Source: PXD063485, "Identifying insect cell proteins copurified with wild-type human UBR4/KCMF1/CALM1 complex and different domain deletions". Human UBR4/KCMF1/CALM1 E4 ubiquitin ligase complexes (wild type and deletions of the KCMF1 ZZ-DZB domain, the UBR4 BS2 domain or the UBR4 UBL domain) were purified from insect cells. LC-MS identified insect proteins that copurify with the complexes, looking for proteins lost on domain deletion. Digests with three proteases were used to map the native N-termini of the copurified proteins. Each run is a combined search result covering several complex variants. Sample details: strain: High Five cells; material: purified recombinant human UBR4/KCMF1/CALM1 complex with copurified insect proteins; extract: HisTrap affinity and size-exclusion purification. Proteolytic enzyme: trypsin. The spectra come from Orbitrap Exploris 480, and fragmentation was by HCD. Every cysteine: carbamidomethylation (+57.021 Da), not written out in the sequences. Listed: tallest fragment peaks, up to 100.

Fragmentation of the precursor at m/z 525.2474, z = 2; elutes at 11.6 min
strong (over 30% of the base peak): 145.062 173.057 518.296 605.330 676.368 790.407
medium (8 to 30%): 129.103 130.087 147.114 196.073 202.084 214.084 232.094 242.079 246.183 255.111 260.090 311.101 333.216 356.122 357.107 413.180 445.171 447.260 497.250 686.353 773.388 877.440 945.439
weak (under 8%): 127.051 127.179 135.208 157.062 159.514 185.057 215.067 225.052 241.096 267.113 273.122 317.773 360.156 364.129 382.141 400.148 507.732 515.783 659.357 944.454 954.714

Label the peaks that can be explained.
* 129.103 = y1-H2O
* 130.087 = y1-NH3
* 145.062 = a2
* 147.114 = y1
* 173.057 = b2
* 202.084 = SN internal
* 232.094 = a3
* 242.079 = b3-H2O
* 246.183 = y2
* 255.111 = SNA-H2O internal
* 260.090 = b3
* 273.122 = SNA internal
* 333.216 = y3
* 356.122 = b4-H2O
* 357.107 = b4-NH3
* 360.156 = SNAS internal
* 445.171 = b5
* 447.260 = y4
* 518.296 = y5
* 605.330 = y6
* 676.368 = y7
* 773.388 = y8-NH3
* 790.407 = y8
* 877.440 = y9

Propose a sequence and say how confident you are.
{"DGSNASANSVK": 0.99}

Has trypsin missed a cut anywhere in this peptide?
Zero.

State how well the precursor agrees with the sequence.
theoretical_mz=525.2465; error=+1.6 ppm.

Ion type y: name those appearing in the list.
y1, y2, y3, y4, y5, y6, y7, y8 and y9.